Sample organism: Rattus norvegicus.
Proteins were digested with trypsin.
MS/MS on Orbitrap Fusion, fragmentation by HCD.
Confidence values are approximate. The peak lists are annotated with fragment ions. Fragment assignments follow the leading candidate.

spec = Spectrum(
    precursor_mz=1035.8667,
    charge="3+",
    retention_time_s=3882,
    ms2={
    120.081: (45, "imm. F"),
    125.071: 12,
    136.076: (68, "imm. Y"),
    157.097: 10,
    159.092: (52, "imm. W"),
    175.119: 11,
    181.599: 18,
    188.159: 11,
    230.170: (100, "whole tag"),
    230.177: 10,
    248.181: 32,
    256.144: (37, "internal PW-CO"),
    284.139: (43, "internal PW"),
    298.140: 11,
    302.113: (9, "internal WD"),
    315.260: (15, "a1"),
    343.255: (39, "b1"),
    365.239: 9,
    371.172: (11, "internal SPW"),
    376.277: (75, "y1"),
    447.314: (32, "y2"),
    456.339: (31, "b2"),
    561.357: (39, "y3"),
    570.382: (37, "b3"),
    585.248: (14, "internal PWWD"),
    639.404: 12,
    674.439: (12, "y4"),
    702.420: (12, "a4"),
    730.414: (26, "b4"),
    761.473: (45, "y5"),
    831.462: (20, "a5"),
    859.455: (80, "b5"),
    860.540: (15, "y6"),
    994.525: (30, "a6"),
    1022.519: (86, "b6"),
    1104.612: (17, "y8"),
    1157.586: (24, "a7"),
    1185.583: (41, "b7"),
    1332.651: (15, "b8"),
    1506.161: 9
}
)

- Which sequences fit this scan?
  1) [+229.1629]-ILNC[+57.0215]EYYFISPWWDEVSLNAK[+229.1629] [confident, 99%]

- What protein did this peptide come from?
  Calcium/calmodulin-dependent protein kinase type IV (Camk4, P13234), residues 250 to 270.

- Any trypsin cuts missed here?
  Missed sites: 0.

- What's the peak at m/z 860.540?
  At m/z 860.540: y6, corresponding to the last 6 residues (VSLNAK), charge 1+.

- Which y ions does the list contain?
  y1, y2, y3, y4, y5, y6 and y8.